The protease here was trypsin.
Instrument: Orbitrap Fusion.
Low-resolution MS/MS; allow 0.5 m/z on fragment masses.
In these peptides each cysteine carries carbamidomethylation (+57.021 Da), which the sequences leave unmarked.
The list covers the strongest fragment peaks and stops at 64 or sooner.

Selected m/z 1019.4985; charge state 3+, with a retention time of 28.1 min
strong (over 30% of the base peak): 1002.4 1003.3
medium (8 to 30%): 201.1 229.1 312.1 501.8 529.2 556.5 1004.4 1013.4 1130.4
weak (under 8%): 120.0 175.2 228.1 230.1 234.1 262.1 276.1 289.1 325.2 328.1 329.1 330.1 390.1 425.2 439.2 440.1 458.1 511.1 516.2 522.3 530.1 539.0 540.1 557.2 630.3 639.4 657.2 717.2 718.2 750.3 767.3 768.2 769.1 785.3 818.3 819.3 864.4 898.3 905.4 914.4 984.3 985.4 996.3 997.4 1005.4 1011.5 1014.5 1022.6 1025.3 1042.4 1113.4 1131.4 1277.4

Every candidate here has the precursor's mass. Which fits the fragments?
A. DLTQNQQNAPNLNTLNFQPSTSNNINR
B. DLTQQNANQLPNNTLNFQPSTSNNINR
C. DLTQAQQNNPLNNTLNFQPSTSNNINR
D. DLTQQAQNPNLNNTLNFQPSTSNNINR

Answer: C
The matched b and y ions number 18 for A, 18 for B, 21 for C and 19 for D.

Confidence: 99%
Assigned peaks: imm. F 120.0; a2+ 201.1; b2+ 229.1; y2+ 289.1; b3-H2O+ 312.1; b3+ 330.1; b4-H2O+ 440.1; b4+ 458.1; y9++ 501.8; b5-H2O+ 511.1; y4+ 516.2; b5+ 529.2; y5+ 630.3; b6+ 657.2; y6+ 717.2; y6+ 13C 718.2; b7-H2O+ 767.3; b7+ 785.3; y7+ 818.3; y7+ 13C 819.3; y8+ 905.4; b9-NH3+ 996.3; b9-NH3+ 13C 997.4; y9+ 1002.4; y9+ 13C 1003.3; y18++ 1022.6; y10+ 1130.4; y10+ 13C 1131.4; y11+ 1277.4